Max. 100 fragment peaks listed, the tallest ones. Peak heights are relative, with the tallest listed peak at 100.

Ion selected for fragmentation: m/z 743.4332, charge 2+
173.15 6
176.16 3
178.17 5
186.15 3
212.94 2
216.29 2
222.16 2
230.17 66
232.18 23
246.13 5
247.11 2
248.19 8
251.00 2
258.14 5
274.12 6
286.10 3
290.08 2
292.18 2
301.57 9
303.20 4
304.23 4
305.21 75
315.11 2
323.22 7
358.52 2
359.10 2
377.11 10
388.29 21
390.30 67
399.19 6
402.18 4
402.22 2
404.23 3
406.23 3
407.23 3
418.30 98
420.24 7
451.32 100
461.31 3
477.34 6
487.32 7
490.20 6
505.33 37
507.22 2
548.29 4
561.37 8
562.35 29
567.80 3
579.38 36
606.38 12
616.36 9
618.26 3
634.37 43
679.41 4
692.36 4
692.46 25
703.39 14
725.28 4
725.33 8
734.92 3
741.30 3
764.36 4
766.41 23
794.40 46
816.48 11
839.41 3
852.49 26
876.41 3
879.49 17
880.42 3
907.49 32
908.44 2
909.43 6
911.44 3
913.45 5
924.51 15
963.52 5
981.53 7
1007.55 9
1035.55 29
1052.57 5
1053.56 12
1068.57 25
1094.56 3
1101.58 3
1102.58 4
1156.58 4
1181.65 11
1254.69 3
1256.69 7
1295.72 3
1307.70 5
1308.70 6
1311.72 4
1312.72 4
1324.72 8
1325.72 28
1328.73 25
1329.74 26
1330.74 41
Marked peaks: 451.32 -> y1 | 579.38 -> y2 | 692.46 -> y3 | 852.49 -> y4 | 981.53 -> y5 | 1068.57 -> y6 | 418.30 -> b1 | 505.33 -> b2 | 634.37 -> b3 | 794.40 -> b4 | 907.49 -> b5 | 1035.55 -> b6 | 561.37 -> y2-18 | 562.35 -> y2-17 | 963.52 -> y5-18 | 487.32 -> b2-18 | 616.36 -> b3-18 | 390.30 -> a1 | 477.34 -> a2 | 606.38 -> a3 | 766.41 -> a4 | 879.49 -> a5 | 1007.55 -> a6 | 734.92 -> parent-17^2 | 246.13 -> int C[Carbamidomethyl]L-28 | 274.12 -> int C[Carbamidomethyl]L | 290.08 -> int EC[Carbamidomethyl] | 359.10 -> int SEC[Carbamidomethyl]-18 | 377.11 -> int SEC[Carbamidomethyl] | 402.18 -> int C[Carbamidomethyl]LQ | 490.20 -> int SEC[Carbamidomethyl]L | 305.21 -> cleaved tag
Candidate: [TMTpro]-LSEC[Carbamidomethyl]LQK[TMTpro]
Estimated confidence: firm
PTMs: a TMTpro tag on the N-terminus, carbamidomethylation on C4 and a TMTpro tag on K7; Elemental formula: C52[13C]14H114N12[15N]4O19S; Calculated mass: 1484.8518 Da; Precursor error: +0.0 ppm; Protein match: Exocyst complex component 5 (Exoc5, P97878); Species: Rattus norvegicus; Measured neutral mass: 1484.852 Da; Order not fixed by the main ion series: none

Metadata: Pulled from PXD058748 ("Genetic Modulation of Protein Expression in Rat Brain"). Derived from Rattus norvegicus. Sample conditions: material: whole brain. Protein cleavage by trypsin. MS2 spectra: HCD, acquired on Orbitrap Fusion.